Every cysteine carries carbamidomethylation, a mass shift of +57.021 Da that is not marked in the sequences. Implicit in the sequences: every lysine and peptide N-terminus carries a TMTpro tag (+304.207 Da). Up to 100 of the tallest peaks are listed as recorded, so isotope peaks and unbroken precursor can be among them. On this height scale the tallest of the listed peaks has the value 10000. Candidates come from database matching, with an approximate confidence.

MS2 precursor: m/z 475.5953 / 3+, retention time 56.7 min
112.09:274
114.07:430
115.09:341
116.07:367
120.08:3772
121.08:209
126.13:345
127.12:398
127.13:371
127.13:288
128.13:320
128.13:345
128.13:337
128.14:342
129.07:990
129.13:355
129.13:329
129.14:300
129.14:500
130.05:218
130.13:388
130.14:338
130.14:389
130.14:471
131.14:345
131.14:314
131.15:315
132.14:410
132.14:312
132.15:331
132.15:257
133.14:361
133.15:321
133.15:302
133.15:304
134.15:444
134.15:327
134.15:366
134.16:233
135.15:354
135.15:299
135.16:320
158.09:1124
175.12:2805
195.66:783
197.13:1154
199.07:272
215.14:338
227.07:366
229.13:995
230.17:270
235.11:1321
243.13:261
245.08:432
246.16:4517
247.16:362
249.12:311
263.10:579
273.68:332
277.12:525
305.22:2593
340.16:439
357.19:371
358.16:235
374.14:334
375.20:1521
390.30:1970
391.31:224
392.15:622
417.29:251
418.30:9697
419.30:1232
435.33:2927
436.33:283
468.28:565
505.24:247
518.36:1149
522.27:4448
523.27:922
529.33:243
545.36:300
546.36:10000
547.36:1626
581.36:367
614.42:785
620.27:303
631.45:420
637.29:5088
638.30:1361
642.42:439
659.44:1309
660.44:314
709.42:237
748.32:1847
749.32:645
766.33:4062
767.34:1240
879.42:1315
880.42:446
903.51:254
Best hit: LQIEDFEAR
Confidence in the match: 0.99
Modifications: only the fixed ones; Chemical formula: C57[13C]7H102N14[15N]2O20; Calculated monoisotopic mass: 1423.7632 Da; Backbone bonds with an ion: 8 of 8; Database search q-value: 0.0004; From protein: NADH dehydrogenase [ubiquinone] 1 alpha subcomplex subunit 13 (NDUFA13, Q9P0J0); Residues: 60-68
Ion assignments:
546.36 → b2+
418.30 → b1+
637.29 → y5+
246.16 → y2+
522.27 → y4+
766.33 → y6+
120.08 → F immonium
175.12 → y1+
305.22 → cleaved tag
390.30 → a1+
748.32 → y6-H2O+
547.36 → b2+ isotope
375.20 → y3+
638.30 → y5+ isotope
235.11 → int DF-CO
879.42 → y7+
659.44 → b3+
767.34 → y6+ isotope
419.30 → b1+ isotope
518.36 → a2+
158.09 → y1-NH3+
229.13 → y2-NH3+
523.27 → y4+ isotope
749.32 → y6-H2O+ isotope
392.15 → int EDF
263.10 → int DF
277.12 → int FE
129.14 → reporter ion
130.14 → reporter ion
880.42 → y7+ isotope
134.15 → reporter ion
642.42 → b3-NH3+
245.08 → int ED
631.45 → a3+
132.14 → reporter ion
127.12 → reporter ion
130.14 → reporter ion
130.13 → reporter ion
127.13 → reporter ion
357.19 → y3-H2O+
134.15 → reporter ion
227.07 → int ED-H2O
247.16 → y2+ isotope
133.14 → reporter ion
129.13 → reporter ion
135.15 → reporter ion
128.13 → reporter ion
131.14 → reporter ion
126.13 → reporter ion
128.14 → reporter ion
130.14 → reporter ion
215.14 → int IE-CO
128.13 → reporter ion
374.14 → int EDF-H2O
132.15 → reporter ion
129.13 → reporter ion
134.15 → reporter ion
133.15 → reporter ion
135.16 → reporter ion
128.13 → reporter ion
131.15 → reporter ion
131.14 → reporter ion
660.44 → b3+ isotope
132.14 → reporter ion
249.12 → int FE-CO
133.15 → reporter ion
620.27 → y5-NH3+
133.15 → reporter ion
129.14 → reporter ion
135.15 → reporter ion
127.13 → reporter ion
112.09 → R-NH3 immonium
243.13 → int IE
132.15 → reporter ion
903.51 → b5+
505.24 → y4-NH3+
529.33 → b2-NH3+
134.16 → reporter ion
391.31 → a1+ isotope
121.08 → F immonium isotope

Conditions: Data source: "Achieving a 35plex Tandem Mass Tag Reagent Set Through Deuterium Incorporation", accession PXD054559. The sample was taken from Homo sapiens. Digestion enzyme: trypsin. Dissociation method: HCD.